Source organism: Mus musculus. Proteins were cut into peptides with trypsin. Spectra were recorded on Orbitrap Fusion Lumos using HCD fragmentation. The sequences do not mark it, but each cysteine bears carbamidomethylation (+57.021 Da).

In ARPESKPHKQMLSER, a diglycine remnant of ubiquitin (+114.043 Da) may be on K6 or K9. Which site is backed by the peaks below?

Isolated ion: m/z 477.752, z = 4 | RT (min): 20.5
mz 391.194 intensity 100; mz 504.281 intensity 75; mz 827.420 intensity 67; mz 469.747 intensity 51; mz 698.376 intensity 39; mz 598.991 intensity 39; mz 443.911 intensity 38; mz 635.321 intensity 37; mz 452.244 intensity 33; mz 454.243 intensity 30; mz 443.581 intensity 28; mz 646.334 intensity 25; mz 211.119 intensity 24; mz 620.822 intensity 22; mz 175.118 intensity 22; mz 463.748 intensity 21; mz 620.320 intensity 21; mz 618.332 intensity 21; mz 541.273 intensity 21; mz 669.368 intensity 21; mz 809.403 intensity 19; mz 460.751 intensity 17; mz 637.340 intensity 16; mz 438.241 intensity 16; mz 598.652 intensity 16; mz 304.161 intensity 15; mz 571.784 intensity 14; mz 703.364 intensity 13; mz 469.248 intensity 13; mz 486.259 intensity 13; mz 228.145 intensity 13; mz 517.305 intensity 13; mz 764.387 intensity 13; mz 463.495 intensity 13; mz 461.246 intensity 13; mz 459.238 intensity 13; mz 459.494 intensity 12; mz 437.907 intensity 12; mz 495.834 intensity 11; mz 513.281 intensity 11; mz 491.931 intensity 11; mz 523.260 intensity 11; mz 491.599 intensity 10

A fit to b8^2 at 452.244, y9^2 at 620.320 and b6 at 669.368 is obtained with K9 and not with K6. The location is K9: ARPESKPHK(gg)QMLSER.

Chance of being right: 99%
Fragment assignments:
175.118,y1
211.119,b2-NH3
228.145,b2
304.161,y2
391.194,y3
452.244,b8^2
454.243,b4
486.259,y4-H2O
504.281,y4
513.281,a5
523.260,b5-H2O
541.273,b5
571.784,y8^2
620.320,y9^2
620.822,y9^2+i
635.321,y5
637.340,b10^2
669.368,b6